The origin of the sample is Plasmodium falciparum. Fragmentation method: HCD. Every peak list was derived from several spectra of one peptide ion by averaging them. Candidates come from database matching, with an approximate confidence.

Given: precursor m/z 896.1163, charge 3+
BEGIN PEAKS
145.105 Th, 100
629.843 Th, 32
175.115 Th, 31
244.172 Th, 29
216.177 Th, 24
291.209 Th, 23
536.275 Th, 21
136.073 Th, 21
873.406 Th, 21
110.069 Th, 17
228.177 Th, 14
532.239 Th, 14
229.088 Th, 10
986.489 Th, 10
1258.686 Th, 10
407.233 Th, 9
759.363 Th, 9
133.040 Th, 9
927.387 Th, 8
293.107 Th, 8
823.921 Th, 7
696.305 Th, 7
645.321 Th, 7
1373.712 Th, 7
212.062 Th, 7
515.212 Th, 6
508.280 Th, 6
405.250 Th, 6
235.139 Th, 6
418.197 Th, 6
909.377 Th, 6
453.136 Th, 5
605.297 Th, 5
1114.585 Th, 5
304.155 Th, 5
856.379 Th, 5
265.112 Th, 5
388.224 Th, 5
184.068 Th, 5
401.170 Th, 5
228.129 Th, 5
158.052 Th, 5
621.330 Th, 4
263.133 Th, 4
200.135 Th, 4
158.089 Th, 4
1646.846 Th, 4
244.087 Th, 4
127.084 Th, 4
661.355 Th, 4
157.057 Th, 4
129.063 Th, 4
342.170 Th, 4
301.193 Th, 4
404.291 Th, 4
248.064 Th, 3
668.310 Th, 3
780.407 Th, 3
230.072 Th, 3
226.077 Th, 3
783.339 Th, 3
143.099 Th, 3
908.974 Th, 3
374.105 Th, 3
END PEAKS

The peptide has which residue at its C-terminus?
R, arginine.

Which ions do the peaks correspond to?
[(175.115, "y1"), (304.155, "y2"), (418.197, "y3"), (532.239, "y4"), (645.321, "y5"), (759.363, "y6"), (873.406, "y7"), (986.489, "y8"), (1258.686, "y9"), (629.843, "y9^2+"), (1373.712, "y10"), (780.407, "y12^2+"), (1646.846, "y13"), (823.921, "y13^2+"), (908.974, "y15^2+"), (244.172, "b1"), (407.233, "b2"), (536.275, "b3"), (696.305, "b4"), (783.339, "b5"), (927.387, "b7"), (158.089, "y1-NH3"), (401.170, "y3-NH3"), (515.212, "y4-NH3"), (856.379, "y7-NH3"), (621.330, "y9-NH3^2+"), (909.377, "b7-H2O"), (216.177, "a1"), (508.280, "a3"), (668.310, "a4"), (200.135, "int(IN-CO)"), (226.077, "int(NE-H2O)"), (228.129, "int(IN)"), (229.088, "int(NN)"), (244.087, "int(NE)"), (248.064, "int(C(cam)S)"), (265.112, "int(YE-CO)"), (293.107, "int(YE)"), (342.170, "int(INN)"), (388.224, "int(DK(itraq4))"), (453.136, "int(YEC(cam))"), (133.040, "immonium C(cam)"), (136.073, "immonium Y"), (145.105, "whole tag")]

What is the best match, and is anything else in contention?
(itraq4)-VYEC(cam)SSGISSVDK(itraq4)INNINNER (prob. 99%)